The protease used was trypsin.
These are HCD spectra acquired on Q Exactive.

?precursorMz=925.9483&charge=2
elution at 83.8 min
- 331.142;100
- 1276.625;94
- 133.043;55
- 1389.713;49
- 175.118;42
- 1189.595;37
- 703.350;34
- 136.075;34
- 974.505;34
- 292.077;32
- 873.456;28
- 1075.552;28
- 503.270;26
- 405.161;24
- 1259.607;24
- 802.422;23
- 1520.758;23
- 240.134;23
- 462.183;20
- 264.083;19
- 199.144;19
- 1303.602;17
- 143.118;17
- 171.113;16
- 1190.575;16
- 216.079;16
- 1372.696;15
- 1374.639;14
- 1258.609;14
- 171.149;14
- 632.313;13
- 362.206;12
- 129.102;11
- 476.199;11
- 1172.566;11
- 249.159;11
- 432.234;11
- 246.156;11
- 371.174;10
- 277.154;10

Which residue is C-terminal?
Arginine [R].

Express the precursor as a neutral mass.
1849.882 Da, obtained as 2 × (m/z − 1.00728).

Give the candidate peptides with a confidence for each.
AVC(+57.02)MLSNTTAVAEAWAR, 0.99

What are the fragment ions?
ion	m/z
b3	331.142
y12	1276.625
imm(C(cam))	133.043
y13	1389.713
y1	175.118
y11	1189.595
y6	703.350
y9	974.505
int. C(+57.02)M	292.077
y8	873.456
y10	1075.552
y4	503.270
int. C(+57.02)ML	405.161
y12-NH3	1259.607
y7	802.422
y14	1520.758
b4	462.183
int. C(+57.02)M-CO	264.083
a2	143.118
b2	171.113
y12-H2O	1258.609
y5	632.313
y11-NH3	1172.566
y3	432.234
y2	246.156

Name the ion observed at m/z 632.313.
m/z 632.313, ion y5, the last 5 residues (EAWAR), charge 1+.

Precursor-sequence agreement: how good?
The error is +0.3 ppm, given a calculated m/z of 925.9480.